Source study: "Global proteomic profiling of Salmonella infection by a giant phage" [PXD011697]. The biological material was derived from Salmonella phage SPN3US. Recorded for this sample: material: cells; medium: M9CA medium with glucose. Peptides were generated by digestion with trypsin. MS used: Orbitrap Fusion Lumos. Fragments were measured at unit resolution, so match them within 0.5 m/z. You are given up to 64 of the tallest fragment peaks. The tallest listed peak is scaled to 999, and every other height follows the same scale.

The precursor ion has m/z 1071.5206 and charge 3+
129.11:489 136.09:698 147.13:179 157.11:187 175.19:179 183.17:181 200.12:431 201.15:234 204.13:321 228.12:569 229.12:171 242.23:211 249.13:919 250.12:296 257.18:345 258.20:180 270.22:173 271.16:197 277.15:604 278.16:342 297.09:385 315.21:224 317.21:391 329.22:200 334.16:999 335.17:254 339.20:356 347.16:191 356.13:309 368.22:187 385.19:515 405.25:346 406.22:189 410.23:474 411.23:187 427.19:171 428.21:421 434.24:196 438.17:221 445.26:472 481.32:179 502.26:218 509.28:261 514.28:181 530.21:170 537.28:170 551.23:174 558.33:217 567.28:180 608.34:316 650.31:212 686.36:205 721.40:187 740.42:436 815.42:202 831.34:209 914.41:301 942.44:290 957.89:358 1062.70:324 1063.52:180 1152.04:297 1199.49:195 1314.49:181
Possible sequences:
* IYGVNYSISSAC(+57.02)ATSAHC(+57.02)IGN(+0.98)AVEQIQLGK (about even)
* IYGVN(+0.98)YSISSAC(+57.02)ATSAHC(+57.02)IGNAVEQIQLGK (less likely)
The peaks do not settle the modification site.
Observed mass: 3211.540 Da
Fragment assignments for the first candidate:
mz,ion
147.13,y1
204.13,y2
317.21,y3
445.26,y4
558.33,y5
686.36,y6
815.42,y7
1152.04,y22++
277.15,b2
334.16,b3
1199.49,b23++
129.11,y1-H2O
427.19,y4-H2O
428.21,y4-NH3
530.21,b5-NH3
249.13,a2
914.41,y8 or y17++
136.09,immonium Y